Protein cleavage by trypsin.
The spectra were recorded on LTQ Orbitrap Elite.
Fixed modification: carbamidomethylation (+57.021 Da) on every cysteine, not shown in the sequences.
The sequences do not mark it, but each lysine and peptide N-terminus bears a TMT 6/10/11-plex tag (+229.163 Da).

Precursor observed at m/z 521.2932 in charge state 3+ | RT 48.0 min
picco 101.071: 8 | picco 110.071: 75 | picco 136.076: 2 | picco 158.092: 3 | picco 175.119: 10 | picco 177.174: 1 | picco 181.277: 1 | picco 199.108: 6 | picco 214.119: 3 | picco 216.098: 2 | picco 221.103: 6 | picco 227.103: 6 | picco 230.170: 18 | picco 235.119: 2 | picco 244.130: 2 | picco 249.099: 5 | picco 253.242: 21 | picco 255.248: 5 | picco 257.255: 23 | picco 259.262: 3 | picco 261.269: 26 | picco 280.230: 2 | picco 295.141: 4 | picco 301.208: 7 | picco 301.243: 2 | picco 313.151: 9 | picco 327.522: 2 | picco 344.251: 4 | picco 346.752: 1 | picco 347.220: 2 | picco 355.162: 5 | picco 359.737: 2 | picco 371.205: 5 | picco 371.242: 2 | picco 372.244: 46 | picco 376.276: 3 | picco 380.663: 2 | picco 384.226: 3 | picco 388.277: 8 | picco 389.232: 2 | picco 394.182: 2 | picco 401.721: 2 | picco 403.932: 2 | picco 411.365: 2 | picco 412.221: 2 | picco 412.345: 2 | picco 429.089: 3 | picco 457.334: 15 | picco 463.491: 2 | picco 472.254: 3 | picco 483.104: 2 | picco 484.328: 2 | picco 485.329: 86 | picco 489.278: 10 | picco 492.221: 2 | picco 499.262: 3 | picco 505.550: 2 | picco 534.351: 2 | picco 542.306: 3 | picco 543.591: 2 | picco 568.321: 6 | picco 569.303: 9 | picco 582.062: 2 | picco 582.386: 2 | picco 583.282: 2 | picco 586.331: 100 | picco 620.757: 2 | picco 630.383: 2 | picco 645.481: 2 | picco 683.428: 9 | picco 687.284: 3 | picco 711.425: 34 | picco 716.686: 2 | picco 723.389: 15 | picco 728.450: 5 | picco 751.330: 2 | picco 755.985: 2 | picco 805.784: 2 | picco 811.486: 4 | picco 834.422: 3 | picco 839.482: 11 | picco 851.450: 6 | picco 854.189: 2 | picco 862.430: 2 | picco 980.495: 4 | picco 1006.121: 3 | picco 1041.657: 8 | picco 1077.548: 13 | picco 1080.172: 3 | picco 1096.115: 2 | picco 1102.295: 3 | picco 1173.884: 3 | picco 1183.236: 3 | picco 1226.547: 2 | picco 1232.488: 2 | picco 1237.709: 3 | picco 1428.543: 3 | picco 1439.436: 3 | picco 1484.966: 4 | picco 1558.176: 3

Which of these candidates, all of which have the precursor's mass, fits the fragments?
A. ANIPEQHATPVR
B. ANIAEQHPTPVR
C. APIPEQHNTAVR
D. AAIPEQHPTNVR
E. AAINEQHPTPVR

Option D. Matched b and y ions stand at 3 for A, 3 for B, 2 for C, 13 for D and 6 for E.

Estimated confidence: almost certain, 99%
Labelled peaks:
- 101.071: imm(Q)
- 110.071: imm(H)
- 158.092: y(1)-NH3
- 175.119: y(1)
- 199.108: int. PT
- 214.119: int. NV
- 216.098: int. TN
- 227.103: int. PE
- 230.170: intact tag
- 235.119: int. HP
- 295.141: int. PTN-H2O
- 301.208: b(1)
- 313.151: int. PTN
- 344.251: a(2)
- 355.162: int. PEQ
- 371.205: y(3)-NH3
- 372.244: b(2)
- 412.221: int. PTNV
- 457.334: a(3)
- 472.254: y(4)-NH3
- 485.329: b(3)
- 489.278: y(4)
- 492.221: int. PEQH
- 568.321: y(5)-H2O
- 569.303: y(5)-NH3
- 582.386: b(4)
- 586.331: y(5)
- 683.428: a(5)
- 711.425: b(5)
- 723.389: y(6)
- 811.486: a(6)
- 834.422: y(7)-NH3
- 839.482: b(6)
- 851.450: y(7)
- 980.495: y(8)
- 1077.548: y(9)